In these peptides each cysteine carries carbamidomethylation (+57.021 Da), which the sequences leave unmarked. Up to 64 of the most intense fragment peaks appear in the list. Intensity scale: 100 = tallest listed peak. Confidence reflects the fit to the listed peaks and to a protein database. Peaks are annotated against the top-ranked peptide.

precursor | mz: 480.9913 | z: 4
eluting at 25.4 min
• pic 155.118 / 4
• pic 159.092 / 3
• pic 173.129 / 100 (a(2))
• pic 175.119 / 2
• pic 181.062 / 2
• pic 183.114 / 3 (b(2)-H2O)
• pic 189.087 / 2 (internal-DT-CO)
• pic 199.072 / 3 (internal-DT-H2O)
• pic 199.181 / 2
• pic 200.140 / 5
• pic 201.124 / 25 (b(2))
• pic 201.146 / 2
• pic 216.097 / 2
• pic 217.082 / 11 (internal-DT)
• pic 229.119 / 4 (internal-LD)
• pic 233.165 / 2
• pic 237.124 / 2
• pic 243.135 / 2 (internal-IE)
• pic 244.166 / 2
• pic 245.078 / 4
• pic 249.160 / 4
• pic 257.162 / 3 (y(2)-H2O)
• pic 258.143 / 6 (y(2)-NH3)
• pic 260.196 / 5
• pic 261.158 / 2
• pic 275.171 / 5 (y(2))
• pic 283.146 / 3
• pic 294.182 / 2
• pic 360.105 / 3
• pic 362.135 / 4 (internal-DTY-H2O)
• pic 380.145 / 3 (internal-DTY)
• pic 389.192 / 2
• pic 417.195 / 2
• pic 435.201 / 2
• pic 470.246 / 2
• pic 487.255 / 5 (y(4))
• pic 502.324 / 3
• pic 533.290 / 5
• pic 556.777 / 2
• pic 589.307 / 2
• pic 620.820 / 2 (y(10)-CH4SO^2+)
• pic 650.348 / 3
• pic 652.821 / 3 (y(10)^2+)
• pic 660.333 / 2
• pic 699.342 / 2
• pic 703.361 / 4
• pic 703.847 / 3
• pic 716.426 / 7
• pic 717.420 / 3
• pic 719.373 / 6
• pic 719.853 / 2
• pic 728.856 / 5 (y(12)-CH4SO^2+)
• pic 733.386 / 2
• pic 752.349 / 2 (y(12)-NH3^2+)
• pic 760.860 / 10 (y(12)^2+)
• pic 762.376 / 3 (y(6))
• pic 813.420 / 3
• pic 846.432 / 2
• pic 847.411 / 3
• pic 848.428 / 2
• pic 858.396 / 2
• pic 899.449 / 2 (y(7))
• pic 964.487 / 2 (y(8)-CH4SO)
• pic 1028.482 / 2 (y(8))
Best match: SISLDTYIEHM(+15.99)KPDQK
Assignment confidence: near certain
Mods: oxidation on M11; Chemical formula: C83H133N21O29S; Theoretical neutral mass: 1919.9299 Da; Error: +3.2 ppm; Explained intensity: 63%; Bonds covered: 8 of 15; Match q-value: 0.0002; Residues whose order the peaks leave open: S1-I2, S3-L4, D5-T6, Y7-I8, M11-K12, P13-D14, Q15-K16

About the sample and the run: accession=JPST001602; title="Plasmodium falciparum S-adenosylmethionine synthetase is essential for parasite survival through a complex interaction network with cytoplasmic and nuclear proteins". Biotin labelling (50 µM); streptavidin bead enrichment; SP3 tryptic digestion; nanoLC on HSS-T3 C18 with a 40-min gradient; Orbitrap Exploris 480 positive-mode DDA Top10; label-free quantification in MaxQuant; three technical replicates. Experimental condition: organism: Plasmodium falciparum; strain: NF54; extract: streptavidin pull-down of biotinylated proteins; method: nanoLC-MS/MS Orbitrap Exploris 480 DDA positive mode. Protease: trypsin. Frag. method: HCD.